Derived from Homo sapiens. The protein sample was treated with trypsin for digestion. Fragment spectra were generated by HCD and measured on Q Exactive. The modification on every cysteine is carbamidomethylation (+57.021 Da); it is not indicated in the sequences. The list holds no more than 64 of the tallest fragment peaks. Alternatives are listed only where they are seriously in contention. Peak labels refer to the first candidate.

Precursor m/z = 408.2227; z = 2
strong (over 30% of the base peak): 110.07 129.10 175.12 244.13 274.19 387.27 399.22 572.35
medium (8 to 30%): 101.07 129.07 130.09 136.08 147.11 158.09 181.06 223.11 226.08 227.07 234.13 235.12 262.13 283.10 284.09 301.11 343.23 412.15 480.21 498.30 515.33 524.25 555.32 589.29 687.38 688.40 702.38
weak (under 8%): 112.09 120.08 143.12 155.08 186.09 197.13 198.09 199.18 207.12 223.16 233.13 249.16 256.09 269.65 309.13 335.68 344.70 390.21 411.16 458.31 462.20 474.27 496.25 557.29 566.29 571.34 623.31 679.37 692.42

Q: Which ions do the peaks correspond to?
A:
| m/z | ion |
|---|---|
| 175.12 | y1 +R |
| 274.19 | y2 +V |
| 387.27 | y3 +L |
| 515.33 | y4 +Q |
| 572.35 | y5 +G |
| 687.38 | y6 +N[Deamidated] |
| 301.11 | b3 +QN[Deamidated]G |
| 158.09 | y1-NH3 |
| 498.30 | y4-NH3 |
| 555.32 | y5-NH3 |
| 335.68 | y6-NH3(2+) |
| 226.08 | b2-H2O |
| 227.07 | b2-NH3 |
| 283.10 | b3-H2O |
| 284.09 | b3-NH3 |
| 411.16 | b4-H2O |
| 412.15 | b4-NH3 |
| 524.25 | b5-H2O |
| 623.31 | b6-H2O |
| 101.07 | a1 |
| 399.22 | prec-H2O(2+) |
| 186.09 | GQ internal |
| 112.09 | immonium R-NH3 |

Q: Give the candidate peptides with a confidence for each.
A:
- QN[Deamidated]GQLVR	0.99

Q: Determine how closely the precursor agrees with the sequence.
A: From the calculated m/z, 408.2221, an error of +1.4 ppm follows.

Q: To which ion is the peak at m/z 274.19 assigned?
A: For m/z 274.19, the assignment is y2: the last 2 residues (VR), charge 1+.

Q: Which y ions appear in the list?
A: y1, y2, y3, y4, y5 and y6.